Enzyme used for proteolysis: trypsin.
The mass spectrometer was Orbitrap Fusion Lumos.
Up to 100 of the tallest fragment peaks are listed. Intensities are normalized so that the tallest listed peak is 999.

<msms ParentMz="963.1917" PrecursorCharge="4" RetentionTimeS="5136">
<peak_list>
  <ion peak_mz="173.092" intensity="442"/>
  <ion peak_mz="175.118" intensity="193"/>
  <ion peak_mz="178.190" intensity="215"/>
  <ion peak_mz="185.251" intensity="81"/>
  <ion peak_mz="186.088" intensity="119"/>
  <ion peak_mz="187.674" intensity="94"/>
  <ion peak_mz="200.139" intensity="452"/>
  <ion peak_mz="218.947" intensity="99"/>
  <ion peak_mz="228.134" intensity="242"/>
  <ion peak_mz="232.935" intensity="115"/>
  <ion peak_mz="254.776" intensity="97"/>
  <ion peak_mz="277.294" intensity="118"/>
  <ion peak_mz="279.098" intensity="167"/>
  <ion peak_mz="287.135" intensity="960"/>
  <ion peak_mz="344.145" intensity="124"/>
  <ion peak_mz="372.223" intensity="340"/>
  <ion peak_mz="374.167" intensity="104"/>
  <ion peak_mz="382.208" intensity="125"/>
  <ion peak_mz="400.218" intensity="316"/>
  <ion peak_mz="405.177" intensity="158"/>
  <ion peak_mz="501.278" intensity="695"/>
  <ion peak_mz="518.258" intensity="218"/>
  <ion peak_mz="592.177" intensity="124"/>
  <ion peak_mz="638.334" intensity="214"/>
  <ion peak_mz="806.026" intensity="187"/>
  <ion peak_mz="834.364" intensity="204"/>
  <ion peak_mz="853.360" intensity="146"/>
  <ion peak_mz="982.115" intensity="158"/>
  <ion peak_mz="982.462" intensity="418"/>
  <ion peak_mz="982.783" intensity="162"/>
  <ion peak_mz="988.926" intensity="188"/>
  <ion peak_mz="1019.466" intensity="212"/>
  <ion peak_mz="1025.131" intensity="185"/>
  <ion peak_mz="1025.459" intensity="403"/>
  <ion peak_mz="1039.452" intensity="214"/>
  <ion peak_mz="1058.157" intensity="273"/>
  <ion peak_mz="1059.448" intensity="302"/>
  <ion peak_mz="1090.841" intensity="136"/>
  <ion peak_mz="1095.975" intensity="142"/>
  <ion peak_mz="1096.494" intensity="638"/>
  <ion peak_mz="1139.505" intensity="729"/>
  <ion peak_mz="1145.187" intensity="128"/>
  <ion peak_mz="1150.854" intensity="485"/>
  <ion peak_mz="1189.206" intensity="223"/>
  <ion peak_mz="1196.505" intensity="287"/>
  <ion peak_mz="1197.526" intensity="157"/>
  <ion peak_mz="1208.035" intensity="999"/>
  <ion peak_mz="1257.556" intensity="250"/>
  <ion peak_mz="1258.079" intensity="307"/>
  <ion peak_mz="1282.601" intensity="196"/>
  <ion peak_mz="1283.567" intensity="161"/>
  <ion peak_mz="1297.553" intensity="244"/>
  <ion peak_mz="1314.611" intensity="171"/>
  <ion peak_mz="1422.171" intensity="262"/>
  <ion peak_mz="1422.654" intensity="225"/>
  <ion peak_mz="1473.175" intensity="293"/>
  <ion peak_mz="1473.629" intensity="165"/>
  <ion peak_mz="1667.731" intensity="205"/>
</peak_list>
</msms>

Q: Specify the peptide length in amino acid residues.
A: The peptide is 33 residues long.

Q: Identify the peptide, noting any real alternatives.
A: TANLYDVETSELVHSLTGHDQELTHC[Carbamidomethyl]C[Carbamidomethyl]THPTQR (confidence 99%)

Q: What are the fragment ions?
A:
m/z 173.092: b_2
m/z 175.118: y_1
m/z 186.088: internal AN
m/z 200.139: internal NL-CO
m/z 228.134: internal NL
m/z 279.098: internal YD
m/z 287.135: b_3
m/z 344.145: internal DVE
m/z 372.223: a_4
m/z 382.208: b_4-H2O
m/z 400.218: b_4
m/z 501.278: y_4
m/z 638.334: y_5
m/z 834.364: y_13++
m/z 982.115: y_25+++
m/z 988.926: y_16++
m/z 1025.131: y_26+++
m/z 1025.459: y_26+++ 13C
m/z 1039.452: y_17++
m/z 1058.157: y_27+++
m/z 1059.448: y_8
m/z 1096.494: y_28+++
m/z 1139.505: y_19++
m/z 1150.854: y_29+++
m/z 1196.505: y_9
m/z 1208.035: y_20++
m/z 1257.556: y_21++
m/z 1297.553: y_10
m/z 1667.731: y_13